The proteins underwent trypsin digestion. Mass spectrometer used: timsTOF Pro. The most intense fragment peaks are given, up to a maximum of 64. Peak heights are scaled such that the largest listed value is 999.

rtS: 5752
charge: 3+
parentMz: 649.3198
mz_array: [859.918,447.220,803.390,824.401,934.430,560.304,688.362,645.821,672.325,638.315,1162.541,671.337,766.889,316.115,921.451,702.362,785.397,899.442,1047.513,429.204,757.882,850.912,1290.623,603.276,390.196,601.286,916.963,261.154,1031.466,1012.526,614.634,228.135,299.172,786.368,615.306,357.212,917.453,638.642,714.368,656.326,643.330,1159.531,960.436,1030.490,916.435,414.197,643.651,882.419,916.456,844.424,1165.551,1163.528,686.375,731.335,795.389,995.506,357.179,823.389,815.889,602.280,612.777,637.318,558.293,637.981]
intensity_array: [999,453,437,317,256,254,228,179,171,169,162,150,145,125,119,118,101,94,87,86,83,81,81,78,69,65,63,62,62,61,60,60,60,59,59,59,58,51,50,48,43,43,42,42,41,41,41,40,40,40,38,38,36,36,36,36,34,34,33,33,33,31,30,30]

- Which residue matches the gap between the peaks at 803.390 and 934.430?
  The interval measures 131.040 and matches methionine (M), residue mass 131.040.

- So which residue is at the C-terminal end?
  Lysine (K)

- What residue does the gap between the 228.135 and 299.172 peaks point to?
  Observed 71.037, residue mass 71.037, matched to alanine (A).

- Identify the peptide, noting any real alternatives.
  NLADEIKDLMDQLGEGGK, secure, 99%

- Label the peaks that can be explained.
  859.918 -> y16++; 447.220 -> y5; 803.390 -> y8; 824.401 -> y15++; 934.430 -> y9; 560.304 -> y6; 688.362 -> y7; 645.821 -> y12++; 638.315 -> b6-H2O; 1162.541 -> y11; 671.337 -> y7-NH3; 766.889 -> y14++; 316.115 -> int ADE; 702.362 -> y13++; 899.442 -> b8; 1047.513 -> y10; 429.204 -> y5-H2O; 757.882 -> y14-H2O++; 850.912 -> y16-H2O++; 1290.623 -> y12; 390.196 -> y4; 916.963 -> y17++ isotope; 261.154 -> y3; 1012.526 -> b9; 228.135 -> b2; 299.172 -> b3; 786.368 -> y8-NH3; 357.212 -> int IKD; 656.326 -> b6; 1030.490 -> y10-NH3; 414.197 -> b4; 643.651 -> p-NH3+++; 882.419 -> b8-NH3; 916.456 -> y17++; 995.506 -> b9-NH3; 357.179 -> int DQL; 815.889 -> y15-NH3++; 637.318 -> y12-NH3++

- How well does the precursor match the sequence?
  Against the calculated m/z of 649.3227, the error is -4.5 ppm.

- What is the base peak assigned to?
  What appears at m/z 859.918 is y16++, namely the last 16 residues (ADEIKDLMDQLGEGGK), charge 2+.

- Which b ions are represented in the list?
  b2, b3, b4, b6, b8 and b9.